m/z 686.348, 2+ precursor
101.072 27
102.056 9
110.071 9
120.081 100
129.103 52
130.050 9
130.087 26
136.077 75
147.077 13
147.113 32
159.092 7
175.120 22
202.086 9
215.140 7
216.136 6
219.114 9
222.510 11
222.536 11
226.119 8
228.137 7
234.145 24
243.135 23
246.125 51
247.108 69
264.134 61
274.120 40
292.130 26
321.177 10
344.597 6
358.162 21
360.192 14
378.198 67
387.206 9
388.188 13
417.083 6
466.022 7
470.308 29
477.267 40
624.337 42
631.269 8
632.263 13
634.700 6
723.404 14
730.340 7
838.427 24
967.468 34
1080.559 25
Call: QYLEDVFVGSSK (confidence 90%)
PTMs: none
Theoretical neutral mass: 1370.6718 Da
Protein: Reverse transcriptase domain-containing protein (SMACR_06591, A0A8S8ZYK5)
Protein positions: 175-186
Taxon: Sordaria macrospora
Order taken from the database: Q1-Y2
Ion assignments:
147.113 y1 +K
234.145 y2 +S
321.177 y3 +S
378.198 y4 +G
477.267 y5 +V
624.337 y6 +F
723.404 y7 +V
838.427 y8 +D
967.468 y9 +E
1080.559 y10 +L
292.130 b2 +QY
129.103 y1-H2O
130.087 y1-NH3
216.136 y2-H2O
360.192 y4-H2O
274.120 b2-H2O
387.206 b3-H2O
388.188 b3-NH3
631.269 b5-H2O
632.263 b5-NH3
730.340 b6-H2O
101.072 a1
264.134 a2
215.140 int. LE-CO
243.135 int. LE
358.162 int. LED
102.056 Imm-E
120.081 Imm-F
136.077 Imm-Y

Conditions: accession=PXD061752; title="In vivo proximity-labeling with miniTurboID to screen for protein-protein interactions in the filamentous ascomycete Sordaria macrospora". Taxon: Sordaria macrospora. Sample conditions: material: mycelium, biotin affinity-enriched proteins; medium: Biomalt maize medium. Protease used: trypsin. Instrument for these spectra: Q Exactive HF. Where isotope peaks gave a fragment's charge, it was converted to its singly charged m/z.